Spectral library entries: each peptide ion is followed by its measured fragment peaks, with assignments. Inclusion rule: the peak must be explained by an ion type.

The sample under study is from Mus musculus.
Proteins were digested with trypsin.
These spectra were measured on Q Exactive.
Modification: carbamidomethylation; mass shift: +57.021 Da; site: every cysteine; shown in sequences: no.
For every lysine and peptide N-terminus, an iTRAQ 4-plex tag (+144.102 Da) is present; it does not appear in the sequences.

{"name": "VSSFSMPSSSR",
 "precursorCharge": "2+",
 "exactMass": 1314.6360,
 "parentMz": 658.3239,
 "peakList": [
  {"Mz": 145.108, "i": 1000, "ann": "cleaved tag"},
  {"Mz": 175.119, "i": 729, "ann": "y1"},
  {"Mz": 216.182, "i": 233, "ann": "a1"},
  {"Mz": 244.178, "i": 355, "ann": "b1"},
  {"Mz": 516.240, "i": 345, "ann": "y5-NH3"},
  {"Mz": 533.268, "i": 282, "ann": "y5"},
  {"Mz": 751.339, "i": 420, "ann": "y7"},
  {"Mz": 898.407, "i": 225, "ann": "y8"},
  {"Mz": 985.439, "i": 203, "ann": "y9"},
  {"Mz": 1054.467, "i": 178, "ann": "y10-H2O"},
  {"Mz": 1072.472, "i": 939, "ann": "y10"}
]}
Confidence: 99%

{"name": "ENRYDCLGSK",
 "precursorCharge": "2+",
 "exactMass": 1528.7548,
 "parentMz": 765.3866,
 "peakList": [
  {"Mz": 145.109, "i": 600, "ann": "cleaved tag"},
  {"Mz": 246.157, "i": 258, "ann": "a1"},
  {"Mz": 274.152, "i": 278, "ann": "b1"},
  {"Mz": 291.215, "i": 1000, "ann": "y1"},
  {"Mz": 378.246, "i": 470, "ann": "y2"},
  {"Mz": 388.195, "i": 190, "ann": "b2"},
  {"Mz": 435.268, "i": 724, "ann": "y3"},
  {"Mz": 527.269, "i": 341, "ann": "b3-NH3"},
  {"Mz": 544.294, "i": 204, "ann": "b3"},
  {"Mz": 548.353, "i": 169, "ann": "y4"},
  {"Mz": 549.242, "i": 204, "ann": "NRYD internal"},
  {"Mz": 628.813, "i": 266, "ann": "y9^2"},
  {"Mz": 708.386, "i": 558, "ann": "y5"},
  {"Mz": 756.381, "i": 145, "ann": "prec-H2O^2"},
  {"Mz": 756.875, "i": 275, "ann": "prec-NH3^2"},
  {"Mz": 805.359, "i": 471, "ann": "b5-NH3"},
  {"Mz": 822.387, "i": 936, "ann": "b5"},
  {"Mz": 986.474, "i": 202, "ann": "y7"},
  {"Mz": 1239.564, "i": 147, "ann": "b9"}
]}
Confidence: 99%